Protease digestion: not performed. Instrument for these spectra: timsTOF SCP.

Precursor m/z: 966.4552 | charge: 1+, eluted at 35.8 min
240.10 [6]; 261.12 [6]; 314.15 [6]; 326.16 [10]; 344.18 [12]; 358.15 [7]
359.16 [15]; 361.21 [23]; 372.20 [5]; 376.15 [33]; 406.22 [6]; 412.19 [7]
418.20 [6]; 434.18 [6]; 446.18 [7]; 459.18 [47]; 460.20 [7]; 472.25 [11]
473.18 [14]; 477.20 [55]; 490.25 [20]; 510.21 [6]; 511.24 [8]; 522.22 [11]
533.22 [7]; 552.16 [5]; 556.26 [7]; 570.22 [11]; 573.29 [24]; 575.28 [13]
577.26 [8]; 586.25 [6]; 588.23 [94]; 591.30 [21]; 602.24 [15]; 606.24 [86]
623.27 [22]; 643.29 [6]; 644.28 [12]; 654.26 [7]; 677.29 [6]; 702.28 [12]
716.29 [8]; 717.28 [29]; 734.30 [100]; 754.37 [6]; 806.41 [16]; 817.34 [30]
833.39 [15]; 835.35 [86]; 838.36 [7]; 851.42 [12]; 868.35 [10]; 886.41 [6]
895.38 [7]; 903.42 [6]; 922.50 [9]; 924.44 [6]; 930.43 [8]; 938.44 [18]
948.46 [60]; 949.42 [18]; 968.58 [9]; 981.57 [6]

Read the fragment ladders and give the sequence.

The precursor has m/z 966.4552 and charge 1+, which gives a neutral mass of 965.448 Da.

y series read C-terminus first; origin at water plus a proton (19.018):
y(n) 361.21: +342.19 = a gap, perhaps R + W
y(n) 490.25: +129.04 = E
y(n) 591.30: +101.05 = T
y(n) 754.37: +163.07 = Y
y(n) 851.42: +97.05 = P
How far from the last y ion to MH+? 115.04 = D

Start at 1.007 (a proton) and follow the b series from the N-terminus:
b(n) 376.15: +375.14 = an unresolved gap
b(n) 477.20: +101.05 = T
b(n) 606.24: +129.04 = E
b(n) 734.30: +128.06 = Q
b(n) 835.35: +101.05 = T
Last b -> MH+ - H2O (whole peptide): 113.09 = L/I

The assignment is DPYTEQTI, and calculation gives its mass as 965.434 Da. The mass differences alone cannot distinguish L from I.

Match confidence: secure
Fragment matches:
261.12,internal PY
359.16,internal TEQ
361.21,y3
376.15,b3
459.18,b4-H2O
460.20,internal TEQT
472.25,y4-H2O
477.20,b4
490.25,y4
522.22,internal YTEQ
573.29,y5-H2O
588.23,b5-H2O
591.30,y5
606.24,b5
716.29,b6-H2O
717.28,b6-NH3
734.30,b6
754.37,y6
817.34,b7-H2O
835.35,b7
851.42,y7
949.42,precursor-NH3